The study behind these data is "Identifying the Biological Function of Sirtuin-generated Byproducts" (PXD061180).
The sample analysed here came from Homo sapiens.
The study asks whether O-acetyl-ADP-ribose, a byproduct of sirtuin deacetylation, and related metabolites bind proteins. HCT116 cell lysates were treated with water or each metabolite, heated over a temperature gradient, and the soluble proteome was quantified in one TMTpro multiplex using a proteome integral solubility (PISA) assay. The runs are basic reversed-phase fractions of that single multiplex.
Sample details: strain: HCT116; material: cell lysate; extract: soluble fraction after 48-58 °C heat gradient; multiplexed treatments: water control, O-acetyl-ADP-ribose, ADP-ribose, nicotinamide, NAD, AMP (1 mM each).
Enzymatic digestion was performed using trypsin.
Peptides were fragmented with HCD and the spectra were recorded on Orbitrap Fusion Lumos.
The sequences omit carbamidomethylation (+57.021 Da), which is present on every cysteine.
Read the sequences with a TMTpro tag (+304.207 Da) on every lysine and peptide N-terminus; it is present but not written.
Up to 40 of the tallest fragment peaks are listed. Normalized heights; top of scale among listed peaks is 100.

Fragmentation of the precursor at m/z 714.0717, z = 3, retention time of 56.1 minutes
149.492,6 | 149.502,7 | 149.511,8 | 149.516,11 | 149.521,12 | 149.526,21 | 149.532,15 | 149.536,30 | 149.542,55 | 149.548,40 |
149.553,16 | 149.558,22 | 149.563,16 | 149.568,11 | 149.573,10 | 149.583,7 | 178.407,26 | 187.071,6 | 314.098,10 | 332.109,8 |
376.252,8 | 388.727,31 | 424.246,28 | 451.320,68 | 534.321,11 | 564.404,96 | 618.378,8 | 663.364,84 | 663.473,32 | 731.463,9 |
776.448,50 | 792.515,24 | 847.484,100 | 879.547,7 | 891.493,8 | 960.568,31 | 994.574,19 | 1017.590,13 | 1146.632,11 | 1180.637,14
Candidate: ASAELALGEN[Deamidated]SEVLK (0.99)
Modifications: deamidation on N10
Monoisotopic mass: 2139.1920 Da
Precursor mass error: +0.6 ppm
Explained intensity: 60%
Bond coverage: 13 of 14
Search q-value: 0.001
Protein match: Aspartate aminotransferase, mitochondrial (GOT2, P00505)
Position in protein: 108-122
Order not shown by the fragments: S2-A3
Fragment assignments: 847.484 -> b6+ | 564.404 -> y2+ | 663.364 -> b4+ | 451.320 -> y1+ | 776.448 -> b5+ | 663.473 -> y3+ | 960.568 -> b7+ | 792.515 -> y4+ | 994.574 -> y6+ | 1180.637 -> y8+ | 1017.590 -> b8+ | 534.321 -> b3+ | 1146.632 -> b9+ | 314.098 -> internal EN[Deamidated]S-H2O | 332.109 -> internal EN[Deamidated]S | 376.252 -> b1+ | 879.547 -> y5+ | 187.071 -> internal GE